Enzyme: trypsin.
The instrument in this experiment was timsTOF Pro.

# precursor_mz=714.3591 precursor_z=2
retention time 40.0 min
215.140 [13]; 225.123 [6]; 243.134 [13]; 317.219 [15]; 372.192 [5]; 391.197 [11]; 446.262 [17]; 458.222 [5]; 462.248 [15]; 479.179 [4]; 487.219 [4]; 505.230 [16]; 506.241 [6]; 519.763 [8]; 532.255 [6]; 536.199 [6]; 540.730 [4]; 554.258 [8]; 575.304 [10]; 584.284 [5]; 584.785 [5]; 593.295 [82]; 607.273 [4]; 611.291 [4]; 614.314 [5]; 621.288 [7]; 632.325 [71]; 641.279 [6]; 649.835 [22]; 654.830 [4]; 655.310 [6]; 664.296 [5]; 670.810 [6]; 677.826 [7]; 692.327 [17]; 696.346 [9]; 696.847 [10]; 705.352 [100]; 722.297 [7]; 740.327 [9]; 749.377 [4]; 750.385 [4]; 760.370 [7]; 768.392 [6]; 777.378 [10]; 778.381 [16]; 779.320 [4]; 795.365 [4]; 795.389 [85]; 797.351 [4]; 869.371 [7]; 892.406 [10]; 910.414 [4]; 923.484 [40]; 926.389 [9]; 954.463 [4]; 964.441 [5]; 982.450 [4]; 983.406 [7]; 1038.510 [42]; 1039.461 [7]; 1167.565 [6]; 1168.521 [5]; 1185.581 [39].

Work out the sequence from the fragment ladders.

The neutral mass is 1426.704 Da for the 2+ precursor at m/z 714.3591.

Series: y; read from: C-terminus; start: water plus a proton (19.018):
y 317.219: +298.201 = residues left unassigned
y 446.262: +129.043 = E
y 575.304: +129.042 = E
y 632.325: +57.021 = G
y 795.389: +163.064 = Y
y 923.484: +128.095 = K
y 1038.510: +115.026 = D
y 1185.581: +147.071 = F
MH+ minus the last y ion: 242.13 = a mass that would fit E + L/I, or K + N

b-ion ladder, read starting at the N-terminus, from a single proton (1.007):
b2 243.134: +242.127 = a mass that would fit E + L/I, or K + N
b4 505.230: +262.096 = a mass that would fit D + F, or M + M
b 982.450: +477.220 = residues left unassigned
b 1168.521: +186.071 = a mass that would fit W, or A + D, or E + G
Mass difference, last b ion to MH+ minus H2O: 241.18 = a mass that would fit K + L/I

From b 1168.521, y 317.219 and the neutral mass: 57.02 = G

Result: [242.127]FDKYGEEG[241.18], incomplete where a mass is shown.

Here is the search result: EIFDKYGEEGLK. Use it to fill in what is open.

242.127 Da is EI, whose residues add up to 242.127.
241.18 Da is LK, whose residues add up to 241.179.
Its calculated mass is 1426.698 Da, and the precursor gives 1426.704.

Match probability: 0.99
Annotation:
a2	215.14
b2-H2O	225.12
b2	243.13
y3	317.22
b3-H2O	372.19
int FDK	391.20
y4	446.26
y8^2	462.25
int YGEE	479.18
b4-H2O	487.22
b4	505.23
y9^2	519.76
int FDKY	554.26
y5	575.30
y10-H2O^2	584.28
y10-NH3^2	584.79
y10^2	593.30
y6-H2O	614.31
y6	632.33
y11^2	649.84
p-H2O^2	705.35
y7-H2O	777.38
b6-H2O	778.38
y7	795.39
y8	923.48
a8	954.46
b8-H2O	964.44
b8	982.45
y9	1038.51
y10-H2O	1167.57
b10	1168.52
y10	1185.58